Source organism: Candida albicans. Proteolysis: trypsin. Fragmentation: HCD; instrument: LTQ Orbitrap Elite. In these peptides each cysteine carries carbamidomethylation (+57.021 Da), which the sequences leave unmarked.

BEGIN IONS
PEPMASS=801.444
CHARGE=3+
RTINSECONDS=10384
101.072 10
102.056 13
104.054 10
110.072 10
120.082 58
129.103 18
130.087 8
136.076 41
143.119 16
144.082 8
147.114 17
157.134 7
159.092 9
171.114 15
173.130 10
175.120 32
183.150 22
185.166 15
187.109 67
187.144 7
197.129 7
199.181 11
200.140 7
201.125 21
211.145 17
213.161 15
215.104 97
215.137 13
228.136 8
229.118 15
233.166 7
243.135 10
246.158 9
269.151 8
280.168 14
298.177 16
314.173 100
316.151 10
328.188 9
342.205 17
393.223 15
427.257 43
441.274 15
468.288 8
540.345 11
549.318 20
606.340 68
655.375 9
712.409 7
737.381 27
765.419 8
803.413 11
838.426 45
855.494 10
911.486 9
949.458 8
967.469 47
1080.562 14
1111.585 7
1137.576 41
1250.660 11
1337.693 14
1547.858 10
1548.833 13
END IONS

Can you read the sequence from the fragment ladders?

Precursor m/z = 801.444, charge = 3+, neutral mass = 2401.310 Da.

Take water plus a proton (19.018) as the start and read the y series from the C-terminus:
y1 175.120: +156.102 = R
y2 246.158: +71.038 = A
y3 393.223: +147.065 = F
y(n) 549.318: +156.095 = a gap (could be R, or G + V, in either order)
y(n) 606.340: +57.022 = G
y(n) 737.381: +131.041 = M
y(n) 838.426: +101.045 = T
y(n) 967.469: +129.043 = E
y(n) 1080.562: +113.093 = L/I
y(n) 1137.576: +57.014 = G
y(n) 1250.660: +113.084 = L/I
y(n) 1337.693: +87.033 = S
Last y -> MH+ (whole peptide): 1064.62 = an open gap

Stepping through the b ions from the N-terminus, beginning from a proton (1.007):
b2 215.104: +214.097 = a gap (could be D + V, in either order)
b3 314.173: +99.069 = V
b4 427.257: +113.084 = L/I
b5 540.345: +113.088 = L/I
b6 655.375: +115.030 = D
b8 855.494: +200.119 = a gap (could be L/I + S, or T + V, in either order)

Given the precursor mass, the b ion at 855.494 and the y ion at 1337.693 break bonds that are 210.14 apart: a gap (could be L/I + P, in either order)

Result: [214.097]VLLD[200.119][210.14]SLGLETMG[156.095]FAR, incomplete where a mass is shown. L is written for L/I.

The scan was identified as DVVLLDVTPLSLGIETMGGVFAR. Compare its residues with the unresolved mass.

Gap 214.097 -> DV (214.095)
Gap 200.119 -> VT (200.116)
Gap 210.14 -> PL (210.137)
Gap 156.095 -> GV (156.090)
Calculated mass 2401.293 Da; observed 2401.310 Da.

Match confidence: high, 99%
What each peak is: imm. E = 102.056, imm. M = 104.054, imm. F = 120.082, int. LG-CO = 143.119, int. LG = 171.114, int. VT-CO = 173.130, y1 = 175.120, int. PL-CO = 183.150, int. VL-CO = 185.166, a2 = 187.109, int. VT = 201.125, int. PL = 211.145, int. VL = 213.161, b2 = 215.104, int. LD = 229.118, int. IE = 243.135, y2 = 246.158, int. VTP-H2O = 280.168, int. VTP = 298.177, b3 = 314.173, int. DVT = 316.151, int. LDV = 328.188, int. LLD = 342.205, y3 = 393.223, b4 = 427.257, int. VLLD = 441.274, int. PLSLG = 468.288, b5 = 540.345, y5 = 549.318, y6 = 606.340, b6 = 655.375, y7 = 737.381, y15-H2O(2+) = 765.419, y8 = 838.426, b8 = 855.494, y9-H2O = 949.458, y9 = 967.469, y10 = 1080.562, y11 = 1137.576, y12 = 1250.660, y13 = 1337.693, y15 = 1547.858